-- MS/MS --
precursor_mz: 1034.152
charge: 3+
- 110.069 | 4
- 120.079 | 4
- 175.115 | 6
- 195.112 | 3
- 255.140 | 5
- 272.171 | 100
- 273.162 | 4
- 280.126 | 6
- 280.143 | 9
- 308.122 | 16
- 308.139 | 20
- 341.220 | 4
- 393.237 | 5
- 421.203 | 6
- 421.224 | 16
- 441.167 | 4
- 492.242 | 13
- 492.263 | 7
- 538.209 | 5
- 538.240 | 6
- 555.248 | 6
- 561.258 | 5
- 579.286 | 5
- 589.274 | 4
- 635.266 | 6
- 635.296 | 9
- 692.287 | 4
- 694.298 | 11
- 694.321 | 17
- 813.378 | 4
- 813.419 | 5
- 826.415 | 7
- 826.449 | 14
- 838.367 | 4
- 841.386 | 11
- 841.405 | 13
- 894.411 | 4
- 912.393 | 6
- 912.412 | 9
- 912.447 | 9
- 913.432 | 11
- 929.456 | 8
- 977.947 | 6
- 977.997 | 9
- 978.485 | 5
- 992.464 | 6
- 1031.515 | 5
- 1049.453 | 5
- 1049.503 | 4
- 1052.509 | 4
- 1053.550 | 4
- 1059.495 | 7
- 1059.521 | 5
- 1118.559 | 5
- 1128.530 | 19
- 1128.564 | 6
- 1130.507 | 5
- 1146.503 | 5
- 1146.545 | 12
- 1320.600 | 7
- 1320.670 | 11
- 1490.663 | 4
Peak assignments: 110.069: immonium H, 120.079: immonium F, 195.112: internal-PP, 272.171: y(2), 280.143: a(3), 308.139: b(3), 421.203: b(8) 2+, 421.224: b(4), 492.263: b(5), 579.286: b(6), 694.321: b(7), 826.415: y(7), 841.386: b(8), 894.411: b(9)-H2O, 912.412: b(9), 977.947: y(21) 2+, 1052.509: y(9), 1059.495: b(10), 1128.530: b(11)-H2O, 1130.507: y(24) 2+, 1146.503: b(11)
Rank 1: [+42.0106]-AGHLASDFAFSPPPGGGGDGPGGPEPGWVDPR
Probability correct: 90%
Modified residues: acetylation on the N-terminus
Calculated mass: 3099.4111 Da
Intensity explained: 49%
Bond coverage: 12 of 31
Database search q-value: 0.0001
Source protein: POU domain, class 5, transcription factor 1 (POU5F1, Q01860)
Neutral mass: 3099.434 Da
Residues whose order the peaks leave open: A1-H3, P12-G23, P24-E25, P26-D30, P31-R32

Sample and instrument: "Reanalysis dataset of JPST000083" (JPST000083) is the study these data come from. Taxonomy: Homo sapiens. Recorded for this sample: strain: 414C2 induced pluripotent stem cell line; material: cells. Peptides were generated by digestion with trypsin. Acquisition instrument: TripleTOF 5600.